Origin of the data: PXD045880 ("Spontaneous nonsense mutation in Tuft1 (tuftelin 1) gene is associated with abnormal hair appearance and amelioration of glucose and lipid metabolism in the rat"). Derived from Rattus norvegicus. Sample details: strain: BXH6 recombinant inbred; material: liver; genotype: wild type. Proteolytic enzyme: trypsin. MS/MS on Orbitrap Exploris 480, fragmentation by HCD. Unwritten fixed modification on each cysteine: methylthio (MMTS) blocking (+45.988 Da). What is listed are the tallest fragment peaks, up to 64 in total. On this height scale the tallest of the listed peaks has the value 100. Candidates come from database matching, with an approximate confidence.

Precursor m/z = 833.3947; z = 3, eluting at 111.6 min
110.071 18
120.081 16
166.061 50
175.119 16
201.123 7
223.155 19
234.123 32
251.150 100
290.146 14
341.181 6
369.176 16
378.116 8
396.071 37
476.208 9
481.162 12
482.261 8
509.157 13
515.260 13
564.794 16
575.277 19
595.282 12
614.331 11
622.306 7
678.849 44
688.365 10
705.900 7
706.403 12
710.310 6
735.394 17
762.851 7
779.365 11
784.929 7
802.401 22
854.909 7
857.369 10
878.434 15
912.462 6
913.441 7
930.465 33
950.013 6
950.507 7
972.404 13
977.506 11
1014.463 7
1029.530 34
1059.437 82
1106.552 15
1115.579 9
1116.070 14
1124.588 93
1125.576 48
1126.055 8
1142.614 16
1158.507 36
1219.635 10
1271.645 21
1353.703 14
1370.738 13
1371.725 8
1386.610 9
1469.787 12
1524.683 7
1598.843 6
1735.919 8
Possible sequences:
* AAVGTACGLALGNYDDLYHWSVR | 0.60
* something unlisted | 0.40
Neutral mass: 2497.162 Da
Fragment assignments: 110.071 = imm(H), 175.119 = y1, 762.851 = y12^2+, 854.909 = y14^2+, 1014.463 = y17^2+, 1524.683 = y12
Probable second peptide in the scan: MCDLVSDFDGFSER (2+, m/z 833.83): 396.071 = b3, 509.157 = b4, 595.282 = y5, 710.310 = y6, 972.404 = y8, 1059.437 = y9, 1158.507 = y10, 1386.610 = y12